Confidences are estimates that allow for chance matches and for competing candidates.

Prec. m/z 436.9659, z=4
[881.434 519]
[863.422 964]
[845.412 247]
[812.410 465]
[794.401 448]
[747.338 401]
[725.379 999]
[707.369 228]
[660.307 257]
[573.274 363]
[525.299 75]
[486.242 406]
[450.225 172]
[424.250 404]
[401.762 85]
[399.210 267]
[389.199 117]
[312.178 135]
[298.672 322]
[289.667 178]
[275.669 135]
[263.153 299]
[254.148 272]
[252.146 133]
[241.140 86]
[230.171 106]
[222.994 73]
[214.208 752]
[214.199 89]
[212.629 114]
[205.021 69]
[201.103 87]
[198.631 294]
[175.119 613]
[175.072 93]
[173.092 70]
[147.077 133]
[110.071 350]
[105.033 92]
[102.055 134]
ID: [+229.1629]-GHTAESSVSSSSSHR
Certainty: 99%
Mods: a TMT 6/10/11-plex tag on the N-terminus; Theoretical neutral mass: 1743.8339 Da; Explained intensity: 71%; Bonds covered: 13 of 14; Observed mass: 1743.834 Da
Ions assigned: 102.055: E immonium; 110.071: H immonium; 147.077: int. SS-CO; 173.092: int. TA; 175.072: int. SS; 175.119: y1; 212.629: b2²⁺; 230.171: intact tag; 254.148: b3-H2O²⁺; 263.153: b3²⁺; 289.667: b4-H2O²⁺; 298.672: b4²⁺; 312.178: y2; 399.210: y3; 424.250: b2; 450.225: b7²⁺; 486.242: y4; 525.299: b3; 573.274: y5; 660.307: y6; 707.369: b5-H2O; 725.379: b5; 747.338: y7; 794.401: b6-H2O; 812.410: b6; 881.434: b7-H2O

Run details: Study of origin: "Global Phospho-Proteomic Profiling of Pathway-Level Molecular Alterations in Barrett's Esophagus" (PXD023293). The sample material stems from Homo sapiens. Sample details: material: esophageal biopsy; multiplexed: Barrett's esophagus, paired adjacent normal and non-Barrett's control biopsies. Digestion enzyme: trypsin. These spectra were measured on Q Exactive HF-X. Multiply charged fragments may be listed at their singly charged m/z, since the data were charge-deconvoluted.